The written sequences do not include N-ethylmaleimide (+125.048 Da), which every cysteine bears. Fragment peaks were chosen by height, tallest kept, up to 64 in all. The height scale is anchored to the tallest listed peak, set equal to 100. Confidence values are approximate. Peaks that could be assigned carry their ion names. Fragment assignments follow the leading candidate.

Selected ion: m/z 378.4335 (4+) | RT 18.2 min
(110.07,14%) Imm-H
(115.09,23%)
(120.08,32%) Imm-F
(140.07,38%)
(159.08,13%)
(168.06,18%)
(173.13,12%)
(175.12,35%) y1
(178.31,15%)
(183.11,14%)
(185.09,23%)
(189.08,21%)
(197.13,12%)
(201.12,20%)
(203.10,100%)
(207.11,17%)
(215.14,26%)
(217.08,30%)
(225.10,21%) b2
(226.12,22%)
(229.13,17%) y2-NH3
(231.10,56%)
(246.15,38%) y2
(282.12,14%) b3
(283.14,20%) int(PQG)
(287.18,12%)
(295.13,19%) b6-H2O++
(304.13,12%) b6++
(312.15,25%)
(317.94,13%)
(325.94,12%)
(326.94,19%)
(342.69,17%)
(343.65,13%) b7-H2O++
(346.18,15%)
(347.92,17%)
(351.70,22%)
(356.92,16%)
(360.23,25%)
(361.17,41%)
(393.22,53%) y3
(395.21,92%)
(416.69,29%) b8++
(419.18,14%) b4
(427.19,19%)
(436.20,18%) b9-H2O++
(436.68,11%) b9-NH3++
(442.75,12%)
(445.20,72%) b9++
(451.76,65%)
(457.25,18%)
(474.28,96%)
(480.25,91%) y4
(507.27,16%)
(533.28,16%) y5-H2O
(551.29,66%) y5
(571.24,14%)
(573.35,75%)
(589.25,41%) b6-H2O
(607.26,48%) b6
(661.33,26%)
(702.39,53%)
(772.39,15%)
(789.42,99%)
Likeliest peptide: SHGHSTPQGAASFAR, probability 0.99
Mods: none
Formula: C63H95N23O21
Calculated monoisotopic mass: 1509.7073 Da
Precursor error: -1.6 ppm
Bonds covered: 11 of 14
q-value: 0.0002
Protein match: Beta-lactamase-like protein (FGENESH: predicted gene_2.3, A0A0K3C7Z1)
Residues: 338-352
Species: Rhodotorula toruloides
Order taken from the database: S1-H2, S5-T6, P7-Q8
Likely interfering peptide: TELSEVNGRK/3 at m/z 378.20, with b2 231.10, y3 360.23, y4 474.28, y5 573.35, y6 702.39, y7 789.42

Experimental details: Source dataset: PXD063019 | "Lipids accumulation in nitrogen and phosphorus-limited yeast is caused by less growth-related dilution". Species in the dataset: Yarrowia lipolytica and Rhodotorula toruloides. Recorded for this sample: strain: IFO0880; material: cells; method: label-free data-dependent acquisition, Orbitrap Fusion Lumos. Peptides were generated by digestion with trypsin. The experiment used HCD for fragmentation.